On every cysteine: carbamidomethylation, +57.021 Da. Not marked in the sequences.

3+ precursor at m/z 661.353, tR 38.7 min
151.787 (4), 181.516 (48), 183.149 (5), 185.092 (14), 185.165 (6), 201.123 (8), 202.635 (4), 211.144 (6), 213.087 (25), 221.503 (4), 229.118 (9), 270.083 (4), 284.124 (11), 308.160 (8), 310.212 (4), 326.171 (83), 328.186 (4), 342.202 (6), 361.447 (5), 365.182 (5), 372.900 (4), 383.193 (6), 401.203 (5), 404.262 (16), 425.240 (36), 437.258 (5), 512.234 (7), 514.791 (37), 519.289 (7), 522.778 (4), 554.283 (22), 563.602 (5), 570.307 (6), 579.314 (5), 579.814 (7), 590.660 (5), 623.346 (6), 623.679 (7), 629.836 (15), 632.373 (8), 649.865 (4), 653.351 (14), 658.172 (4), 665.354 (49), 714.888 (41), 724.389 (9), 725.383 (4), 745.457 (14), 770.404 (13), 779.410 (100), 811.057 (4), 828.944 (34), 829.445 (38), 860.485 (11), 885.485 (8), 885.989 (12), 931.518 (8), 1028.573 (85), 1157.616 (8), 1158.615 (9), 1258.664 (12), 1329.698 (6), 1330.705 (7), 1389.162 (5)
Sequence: DPLVEVATEPADLLDKTR (high, 99%)
Calculated monoisotopic mass: 1981.0368 Da | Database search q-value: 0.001 | Organism: Chlamydomonas reinhardtii | Neutral mass: 1981.037 Da
Identified fragments: 404.262 -> y3, 202.635 -> y3 2+, 519.289 -> y4, 632.373 -> y5, 745.457 -> y6, 860.485 -> y7, 931.518 -> y8, 1028.573 -> y9, 514.791 -> y9 2+, 1157.616 -> y10, 579.314 -> y10 2+, 1258.664 -> y11, 629.836 -> y11 2+, 1329.698 -> y12, 665.354 -> y12 2+, 714.888 -> y13 2+, 779.410 -> y14 2+, 828.944 -> y15 2+, 885.485 -> y16 2+, 590.660 -> y16 3+, 213.087 -> b2, 326.171 -> b3, 425.240 -> b4, 554.283 -> b5, 653.351 -> b6, 724.389 -> b7, 570.307 -> y10-H2O 2+, 770.404 -> y14-H2O 2+, 308.160 -> b3-H2O, 185.092 -> a2, 183.149 -> PL-CO internal, 201.123 -> VE-CO internal, 211.144 -> PL internal, 229.118 -> VE internal, 284.124 -> PAD internal, 310.212 -> PLV internal, 328.186 -> VEV internal, 342.202 -> LVE internal, 401.203 -> EVAT internal, 829.445 -> y15 2+ isotope, 885.989 -> y16 2+ isotope, 1158.615 -> y10 isotope, 1330.705 -> y12 isotope

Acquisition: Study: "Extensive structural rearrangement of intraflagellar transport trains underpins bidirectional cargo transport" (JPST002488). Taxon: Chlamydomonas reinhardtii. Proteolysis was carried out with trypsin. Source instrument: Orbitrap Eclipse.